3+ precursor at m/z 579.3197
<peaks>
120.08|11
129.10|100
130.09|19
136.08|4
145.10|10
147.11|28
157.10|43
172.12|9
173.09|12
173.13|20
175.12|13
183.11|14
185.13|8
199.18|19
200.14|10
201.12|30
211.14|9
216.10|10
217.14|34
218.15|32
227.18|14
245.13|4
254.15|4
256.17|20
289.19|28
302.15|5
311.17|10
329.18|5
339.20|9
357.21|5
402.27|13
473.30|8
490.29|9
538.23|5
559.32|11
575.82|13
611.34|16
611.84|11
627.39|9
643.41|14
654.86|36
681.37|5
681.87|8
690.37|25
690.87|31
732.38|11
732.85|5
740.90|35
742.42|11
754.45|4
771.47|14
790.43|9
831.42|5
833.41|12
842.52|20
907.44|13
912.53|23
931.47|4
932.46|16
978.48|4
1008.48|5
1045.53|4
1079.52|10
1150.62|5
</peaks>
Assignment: GVVTASAGNHAQGLALAAK
ID confidence: 99%
PTMs: none
Formula: C74H126N24O24
Monoisotopic mass: 1734.9377 Da
Mass error: -0.2 ppm
Explained intensity: 65%
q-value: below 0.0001
Order not fixed by the main ion series: G1-V2, G8-N9, G13-L14
Ions assigned: a2 (129.10); b2 (157.10); y14++ (654.86); y16++ (740.90); y2 (218.15); y15++ isotope (690.87); y2-NH3 (201.12); y3 (289.19); y1 (147.11); y15++ (690.37); y9 (842.52); b3 (256.17); y1-NH3 (130.09); y13++ (611.34); y7 (643.41); y8 (771.47); y12++ (575.82); y4 (402.27); TA internal (173.09); y3++ (145.10); SAG internal (216.10); y2-H2O (200.14); y10++ (490.29); y17++ (790.43); b4-H2O (339.20); LA internal (185.13); y15-H2O++ isotope (681.87); y5 (473.30); b4 (357.21); y15-H2O++ (681.37); y8-NH3 (754.45)

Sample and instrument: Digestion of the proteins employed trypsin. Instrument of acquisition: Q Exactive.